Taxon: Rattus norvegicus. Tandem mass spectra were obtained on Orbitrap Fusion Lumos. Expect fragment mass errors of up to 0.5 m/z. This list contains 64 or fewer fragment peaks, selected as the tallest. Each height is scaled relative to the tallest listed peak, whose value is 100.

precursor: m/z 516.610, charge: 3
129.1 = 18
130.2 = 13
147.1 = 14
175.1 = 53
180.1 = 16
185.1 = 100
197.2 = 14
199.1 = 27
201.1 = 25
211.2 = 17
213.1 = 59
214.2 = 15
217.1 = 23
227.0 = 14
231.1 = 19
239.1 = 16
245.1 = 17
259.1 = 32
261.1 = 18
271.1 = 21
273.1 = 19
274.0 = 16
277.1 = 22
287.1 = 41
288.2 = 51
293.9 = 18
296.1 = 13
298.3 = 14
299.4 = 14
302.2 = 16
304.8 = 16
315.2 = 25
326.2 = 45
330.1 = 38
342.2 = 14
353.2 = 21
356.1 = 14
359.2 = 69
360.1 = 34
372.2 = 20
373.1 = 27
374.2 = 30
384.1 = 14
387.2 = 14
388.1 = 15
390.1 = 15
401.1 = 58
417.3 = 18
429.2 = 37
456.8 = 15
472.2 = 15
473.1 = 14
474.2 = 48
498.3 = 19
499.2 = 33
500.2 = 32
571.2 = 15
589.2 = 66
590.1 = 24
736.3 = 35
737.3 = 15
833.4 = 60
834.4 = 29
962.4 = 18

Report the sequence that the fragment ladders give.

Charge 3+ and m/z 516.610 put the neutral mass of the precursor at 1546.808 Da.

y fragments, read from the C-terminus, starting with one water and one proton (19.018):
y1 175.1: +156.1 = R
y2 288.2: +113.1 = L/I
y3 359.2: +71.0 = A
y4 474.2: +115.0 = D
y5 589.2: +115.0 = D
y6 736.3: +147.1 = F
y7 833.4: +97.1 = P
y8 962.4: +129.0 = E
From: last y ion; to: whole peptide (MH+); difference: 585.4 = an unassigned stretch

b ions: N-terminus first, starting mass one proton (1.007):
b2 213.1: +212.1 = a gap consistent with D + P, or L/I + V
b3 326.2: +113.1 = L/I

Joining the ladders at b 326.2 and y 962.4: 260.2 = a gap consistent with E + M, or F + L/I, or L/I + M(+15.99), or P + Y

Result: <212.1>L<260.2>EPFDDALR, incomplete where a mass is shown. I and L are not distinguished.

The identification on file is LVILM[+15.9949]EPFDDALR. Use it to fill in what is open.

LV accounts for the 212.1 gap (calc. 212.152).
LM[+15.9949] accounts for the 260.2 gap (calc. 260.119).
The peptide's calculated mass is 1546.807 Da.

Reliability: 99%
Annotation: 175.1: y1, 180.1: y3^2+, 185.1: a2, 213.1: b2, 271.1: y2-NH3, 288.2: y2, 298.3: a3, 326.2: b3, 342.2: y3-NH3, 359.2: y3, 417.3: y7^2+, 474.2: y4, 571.2: y5-H2O, 589.2: y5, 590.1: y5 13C, 736.3: y6, 737.3: y6 13C, 833.4: y7, 834.4: y7 13C, 962.4: y8